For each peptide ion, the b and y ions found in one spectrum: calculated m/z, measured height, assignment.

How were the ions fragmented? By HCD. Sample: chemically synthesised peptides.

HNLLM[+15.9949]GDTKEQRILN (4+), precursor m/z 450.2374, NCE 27
	133.061 16 y1
	239.642 8 b4++
	246.145 4 y2
	252.109 29 b2
	313.160 11 b5++
	365.193 100 b3
	440.891 4 y11+++
	450.767 47 y7++
	478.277 71 b4
	478.585 2 y12+++
	480.574 5 b12+++
	501.291 30 y8++
	515.330 4 y4
	518.268 1 b13+++
	555.963 3 b14+++
	558.804 7 y9++
	587.315 83 y10++
	643.389 8 y5
	660.832 65 y11++
	772.431 14 y6
	900.526 3 y7
	1001.574 2 y8

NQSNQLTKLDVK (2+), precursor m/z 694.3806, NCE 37
	147.113 75 y1
	243.109 88 b2
	246.181 100 y2
	330.141 36 b3
	361.208 26 y3
	444.184 5 b4
	474.292 30 y4
	529.814 2 y9++
	572.242 10 b5
	573.330 3 y10++
	602.387 23 y5
	685.326 4 b6
	703.435 36 y6
	816.519 24 y7
	944.578 7 y8
	1027.553 3 b9
	1058.620 13 y9
	1142.580 12 b10
	1145.652 25 y10

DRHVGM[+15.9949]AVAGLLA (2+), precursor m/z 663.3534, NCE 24
	203.139 18 y2
	272.135 1 b2
	316.223 1 y3
	373.245 2 y4
	392.182 4 b7++
	409.194 1 b3
	441.716 9 b8++
	444.282 4 y5
	477.235 11 b9++
	505.745 79 b10++
	508.263 5 b4
	562.287 100 b11++
	605.840 2 y12++
	618.830 59 b12++
	712.320 2 b6
	783.357 2 b7
	818.444 2 y9
	882.425 10 b8
	953.462 8 b9
	1010.484 11 b10
	1123.568 20 b11

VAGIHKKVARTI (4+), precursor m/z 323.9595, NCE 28
	171.113 5 b2
	233.150 3 y2
	280.182 2 y5++
	318.207 26 y8+++
	344.229 6 y6++
	355.901 7 y9+++
	367.737 5 b7++
	374.908 38 y10+++
	389.251 7 y3
	398.587 51 y11+++
	408.277 17 y7++
	460.288 64 y4
	476.806 100 y8++
	533.348 18 y9++
	559.356 66 y5
	561.859 98 y10++
	687.451 65 y6
	815.546 36 y7
	952.605 2 y8

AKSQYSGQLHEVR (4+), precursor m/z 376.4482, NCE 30
	175.119 31 y1
	200.139 19 b2
	202.119 1 y3++
	270.648 38 y4++
	274.187 56 y2
	287.171 5 b3
	309.167 1 y8+++
	327.190 16 y5++
	391.219 2 y6++
	403.230 51 y3
	415.230 12 b4
	419.730 42 y7++
	463.246 57 y8++
	477.916 2 y12+++
	540.289 100 y4
	544.778 4 y9++
	578.293 1 b5
	653.373 59 y5
	781.432 5 y6
	838.453 8 y7
	925.485 5 y8
	1088.548 1 y9

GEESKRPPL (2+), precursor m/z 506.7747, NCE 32
	187.071 76 b2
	229.155 20 y2
	305.705 2 y5++
	316.114 12 b3
	326.207 59 y3
	344.175 1 b6++
	349.221 26 y6++
	392.701 2 b7++
	403.146 5 b4
	413.743 30 y7++
	441.227 3 b8++
	478.264 16 y8++
	482.309 45 y4
	531.241 1 b5
	610.404 35 y5
	687.342 28 b6
	697.436 100 y6
	784.395 3 b7
	826.478 81 y7

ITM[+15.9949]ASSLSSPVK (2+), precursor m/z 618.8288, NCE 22
	147.113 8 y1
	215.139 40 b2
	343.234 19 y3
	362.174 16 b3
	430.266 21 y4
	433.212 23 b4
	511.763 95 y10++
	517.298 23 y5
	520.244 12 b5
	562.287 100 y11++
	630.382 12 y6
	717.414 26 y7
	804.446 55 y8
	807.392 10 b8
	875.483 60 y9
	894.424 5 b9
	1022.519 61 y10
	1090.545 4 b11
	1123.566 13 y11

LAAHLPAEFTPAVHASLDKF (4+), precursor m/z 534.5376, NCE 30
	166.086 27 y1
	185.128 6 b2
	294.181 11 y2
	302.184 4 b6++
	337.703 4 b7++
	362.198 18 y10+++
	393.224 29 b4
	395.880 3 y11+++
	402.224 9 b8++
	409.208 12 y3
	458.748 4 y8++
	475.758 3 b9++
	494.267 7 y9++
	506.309 39 b5
	522.292 2 y4
	526.282 7 b10++
	538.619 1 b16+++
	542.793 100 y10++
	543.947 5 y15+++
	576.314 2 b17+++
	593.317 22 y11++
	603.361 3 b6
	609.324 8 y5
	610.327 2 b12++
	627.328 2 y17+++
	651.007 2 y18+++
	666.851 7 y12++
	674.398 16 b7
	674.686 3 y19+++
	680.361 10 y6
	731.372 3 y13++
	766.891 1 y14++
	803.441 26 b8
	807.425 2 b16++
	815.417 7 y15++
	817.420 12 y7
	871.959 1 y16++
	916.489 4 y8
	950.509 8 b9
	987.526 2 y9
	1084.579 12 y10
	1185.626 1 y11

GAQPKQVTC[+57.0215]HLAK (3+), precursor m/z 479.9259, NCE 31
	129.066 32 b2
	147.113 12 y1
	218.150 15 y2
	234.650 2 y4++
	257.124 11 b3
	305.669 3 b6++
	314.665 4 y5++
	331.234 8 y3
	365.189 7 y6++
	405.727 2 b8++
	414.723 2 y7++
	468.293 10 y4
	478.753 2 y8++
	482.272 3 b5
	542.800 18 y9++
	591.327 100 y10++
	610.331 19 b6
	610.814 4 b11++
	628.324 22 y5
	655.356 7 y11++
	709.399 5 b7
	729.371 29 y6
	828.440 14 y7
	956.498 15 y8
	970.477 2 b9
	1084.593 2 y9

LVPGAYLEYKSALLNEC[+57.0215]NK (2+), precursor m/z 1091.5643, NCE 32
	147.113 2 y1
	213.160 7 b2
	261.156 10 y2
	421.186 14 y3
	438.271 1 b5
	550.229 8 y4
	601.334 2 b6
	664.272 20 y5
	714.419 1 b7
	777.356 17 y6
	791.401 2 y13++
	843.461 2 b8
	872.932 4 y14++
	890.440 11 y7
	908.451 4 y15++
	936.962 4 y16++
	961.477 10 y8
	985.488 100 y17++
	1006.524 1 b9
	1035.022 3 y18++
	1048.509 28 y9
	1176.604 17 y10
	1339.667 19 y11
	1468.710 12 y12
	1581.794 7 y13
	1744.857 3 y14
	1872.916 1 y16
	1969.969 4 y17